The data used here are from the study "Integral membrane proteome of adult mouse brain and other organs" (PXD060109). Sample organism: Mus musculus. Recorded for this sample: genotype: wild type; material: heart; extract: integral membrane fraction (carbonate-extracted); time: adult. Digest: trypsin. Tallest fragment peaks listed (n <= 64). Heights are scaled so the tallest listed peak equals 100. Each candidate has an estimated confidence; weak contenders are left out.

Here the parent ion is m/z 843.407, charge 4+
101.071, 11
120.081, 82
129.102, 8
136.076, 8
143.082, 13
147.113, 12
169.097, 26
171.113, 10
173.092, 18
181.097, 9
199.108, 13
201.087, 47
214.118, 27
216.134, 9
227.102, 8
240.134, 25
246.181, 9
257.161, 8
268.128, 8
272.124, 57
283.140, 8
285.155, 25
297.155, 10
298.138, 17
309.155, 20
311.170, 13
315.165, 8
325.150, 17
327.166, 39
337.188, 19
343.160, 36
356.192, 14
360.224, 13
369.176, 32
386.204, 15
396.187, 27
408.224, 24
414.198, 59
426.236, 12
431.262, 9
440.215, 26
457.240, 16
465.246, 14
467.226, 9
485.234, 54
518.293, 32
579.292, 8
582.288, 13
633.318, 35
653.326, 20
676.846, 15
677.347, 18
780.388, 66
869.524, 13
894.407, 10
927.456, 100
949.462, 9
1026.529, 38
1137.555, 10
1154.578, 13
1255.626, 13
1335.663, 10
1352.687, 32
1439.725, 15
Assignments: [(147.11, "y1 +K"), (246.18, "y2 +V"), (360.22, "y3 +N"), (431.26, "y4 +A"), (216.13, "y4^2"), (518.29, "y5 +S"), (633.32, "y6 +D"), (780.39, "y7 +F"), (927.46, "y8 +F"), (1026.53, "y9 +V"), (1154.58, "y10 +Q"), (1255.63, "y11 +T"), (1352.69, "y12 +P"), (676.85, "y12^2"), (1439.73, "y13 +S"), (201.09, "b2 +AE"), (272.12, "b3 +A"), (343.16, "b4 +A"), (414.20, "b5 +A"), (485.23, "b6 +A"), (582.29, "b7 +P"), (653.33, "b8 +A"), (129.10, "y1-H2O"), (1137.56, "y10-NH3"), (1335.66, "y12-NH3"), (325.15, "b4-H2O"), (396.19, "b5-H2O"), (467.23, "b6-H2O"), (173.09, "a2"), (315.17, "a4"), (386.20, "a5"), (457.24, "a6"), (143.08, "int AA"), (169.10, "int AP"), (171.11, "int PT-CO"), (181.10, "int PT-H2O"), (199.11, "int PT"), (214.12, "int NV"), (240.13, "int AAP"), (285.16, "int ANV"), (297.16, "int PAAG"), (309.16, "int PTQ-H2O"), (311.17, "int AAAP"), (327.17, "int PTQ"), (337.19, "int APAP"), (408.22, "int PAPAA"), (426.24, "int PTQV"), (465.25, "int PAPAAG"), (101.07, "imm(Q)"), (120.08, "imm(F)"), (677.35, "y12^2 isotope")]
Match: AEAAAAPAPAAGP(ox)GQMSFTFASPTQVFFDSANVK (prob. 65%); AEAAAAPAPAAGPGQM(ox)SFTFASPTQVFFDSANVK (prob. 35%)
Same sequence; the site is what is uncertain.
From protein: ATP synthase F(1) complex subunit delta, mitochondrial (Atp5f1d, Q9D3D9) | Organism: Mus musculus